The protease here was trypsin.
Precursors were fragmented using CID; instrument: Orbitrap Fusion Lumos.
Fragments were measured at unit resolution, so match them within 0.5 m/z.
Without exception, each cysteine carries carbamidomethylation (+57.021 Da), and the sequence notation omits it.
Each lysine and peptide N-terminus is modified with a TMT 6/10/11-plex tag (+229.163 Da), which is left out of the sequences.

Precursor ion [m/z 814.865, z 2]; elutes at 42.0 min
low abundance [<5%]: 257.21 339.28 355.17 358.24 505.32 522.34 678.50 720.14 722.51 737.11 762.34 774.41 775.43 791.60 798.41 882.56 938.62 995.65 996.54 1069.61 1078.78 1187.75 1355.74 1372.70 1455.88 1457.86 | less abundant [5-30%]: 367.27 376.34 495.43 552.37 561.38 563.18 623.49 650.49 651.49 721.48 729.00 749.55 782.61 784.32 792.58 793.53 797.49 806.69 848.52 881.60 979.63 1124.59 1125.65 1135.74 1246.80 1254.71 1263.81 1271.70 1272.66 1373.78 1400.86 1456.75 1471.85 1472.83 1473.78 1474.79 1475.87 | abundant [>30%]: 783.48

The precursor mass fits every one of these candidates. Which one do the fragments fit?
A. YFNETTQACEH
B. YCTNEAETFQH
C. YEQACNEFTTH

It is C, YEQACNEFTTH. b and y ions matched in the spectrum: 2 for A, 1 for B and 13 for C.

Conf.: secure, 99%
Identified fragments: y2 at 257.21, y3 at 358.24, y4 at 505.32, y8 at 979.63, b2 at 522.34, b3 at 650.49, b4 at 721.48, b5 at 881.60, b6 at 995.65, b7 at 1124.59, b8 at 1271.70, b9 at 1372.70, b8-NH3 at 1254.71, b9-NH3 at 1355.74, b10-H2O at 1455.88, b10-NH3 at 1456.75, b5 iso1 at 882.56, b10-NH3 iso1 at 1457.86